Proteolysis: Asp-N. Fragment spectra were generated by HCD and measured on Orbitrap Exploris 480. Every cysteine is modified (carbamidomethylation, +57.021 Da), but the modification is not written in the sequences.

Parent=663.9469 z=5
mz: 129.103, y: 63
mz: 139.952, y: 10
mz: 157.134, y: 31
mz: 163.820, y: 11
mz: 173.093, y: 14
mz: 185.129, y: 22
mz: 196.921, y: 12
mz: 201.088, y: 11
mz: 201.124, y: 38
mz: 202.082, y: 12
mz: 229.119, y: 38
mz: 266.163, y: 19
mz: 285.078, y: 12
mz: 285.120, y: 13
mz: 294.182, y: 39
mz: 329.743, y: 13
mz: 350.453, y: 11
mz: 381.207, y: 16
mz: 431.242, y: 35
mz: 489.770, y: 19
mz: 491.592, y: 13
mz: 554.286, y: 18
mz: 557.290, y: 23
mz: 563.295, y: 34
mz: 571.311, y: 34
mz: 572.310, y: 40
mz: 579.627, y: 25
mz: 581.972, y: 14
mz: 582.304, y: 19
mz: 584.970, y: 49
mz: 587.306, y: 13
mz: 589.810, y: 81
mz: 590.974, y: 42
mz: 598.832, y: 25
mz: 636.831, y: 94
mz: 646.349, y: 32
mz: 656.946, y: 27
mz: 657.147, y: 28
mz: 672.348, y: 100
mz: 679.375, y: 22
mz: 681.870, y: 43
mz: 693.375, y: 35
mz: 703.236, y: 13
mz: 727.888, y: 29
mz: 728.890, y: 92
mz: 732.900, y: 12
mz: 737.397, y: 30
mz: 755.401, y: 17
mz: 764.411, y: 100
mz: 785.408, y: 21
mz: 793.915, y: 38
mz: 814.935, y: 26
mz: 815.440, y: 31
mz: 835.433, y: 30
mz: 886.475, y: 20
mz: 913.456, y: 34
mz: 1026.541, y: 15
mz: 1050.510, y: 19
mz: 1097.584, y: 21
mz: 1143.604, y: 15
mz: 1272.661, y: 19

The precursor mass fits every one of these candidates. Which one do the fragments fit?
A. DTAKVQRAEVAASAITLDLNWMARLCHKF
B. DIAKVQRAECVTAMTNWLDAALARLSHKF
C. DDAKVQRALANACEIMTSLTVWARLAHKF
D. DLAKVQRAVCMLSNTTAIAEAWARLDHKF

Candidate D: DLAKVQRAVCMLSNTTAIAEAWARLDHKF.

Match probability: 99%
Ion assignments: internal LA-CO (157.13), internal TA (173.09), internal LA (185.13), internal AE (201.09), a2 (201.12), internal SN (202.08), b2 (229.12), internal HK (266.16), y2 (294.18), b10+++ (381.21), y3 (431.24), b13+++ (491.59), b15+++ (563.30), b10++ (571.31), y9++ (572.31), b11++ (636.83), y11++ (672.35), b12++ (693.38), b13-H2O++ (727.89), y12++ (728.89), y13-H2O++ (755.40), y13++ (764.41), b14-NH3++ (785.41), b14++ (793.92), y14++ (814.94), y6 (815.44), b15-H2O++ (835.43), y7 (886.48), y9 (1143.60), b11 (1272.66)